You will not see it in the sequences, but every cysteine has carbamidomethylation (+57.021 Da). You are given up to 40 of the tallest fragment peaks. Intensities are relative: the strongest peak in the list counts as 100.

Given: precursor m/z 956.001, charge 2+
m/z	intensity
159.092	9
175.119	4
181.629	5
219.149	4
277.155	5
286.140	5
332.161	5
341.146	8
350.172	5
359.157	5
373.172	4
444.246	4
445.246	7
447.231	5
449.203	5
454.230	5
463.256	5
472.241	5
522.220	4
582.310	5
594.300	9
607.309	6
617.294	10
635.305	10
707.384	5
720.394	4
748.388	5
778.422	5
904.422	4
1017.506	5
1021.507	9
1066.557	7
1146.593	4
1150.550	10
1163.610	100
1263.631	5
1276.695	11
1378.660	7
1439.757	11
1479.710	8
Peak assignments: 1066.557 y9, 1163.610 y10 +P, 582.310 y10^2+, 1276.695 y11 +L, 1439.757 y12 +Y, 286.140 b3 +IGD, 373.172 b4 +S, 472.241 b5 +V, 635.305 b6 +Y, 748.388 b7 +L, 1146.593 y10-NH3, 454.230 b5-H2O, 617.294 b6-H2O, 444.246 a5, 607.309 a6, 720.394 a7, 277.155 internal-YL, 332.161 internal-SVY-H2O, 350.172 internal-SVY, 359.157 internal-GDSV, 449.203 internal-EAFT, 463.256 internal-SVYL
Possible sequences:
1. IGDSVYLPPEAFTFNLK	90%
Modified residues: none; Chemical formula: C91H135N19O26; Calculated monoisotopic mass: 1909.9826 Da; Matched intensity: 66%; Bond coverage: 6 of 16; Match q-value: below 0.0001; Order not shown by the fragments: I1-D3, P9-K17
Likely interfering peptide: VFWTDLENEAIFSANR, charge 2, m/z 956.47; its peaks: 175.119 y1, 447.231 y4, 594.300 y5, 707.384 y6, 778.422 y7, 1021.507 y9, 1150.550 y10, 1263.631 y11, 1378.660 y12, 1479.710 y13

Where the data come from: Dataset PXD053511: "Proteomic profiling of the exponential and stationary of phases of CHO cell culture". The sample material stems from Cricetulus griseus. Sample details: strain: CHO-K1GS (non-antibody producing); material: cell pellet; medium: CD FortiCHO with 4 mM L-glutamine; treatment: cycloheximide before harvest; dose: 100 µg/ml for 5 min; time: 96 h (exponential phase). enzyme=trypsin. Instrument: Orbitrap Eclipse; fragmentation: HCD.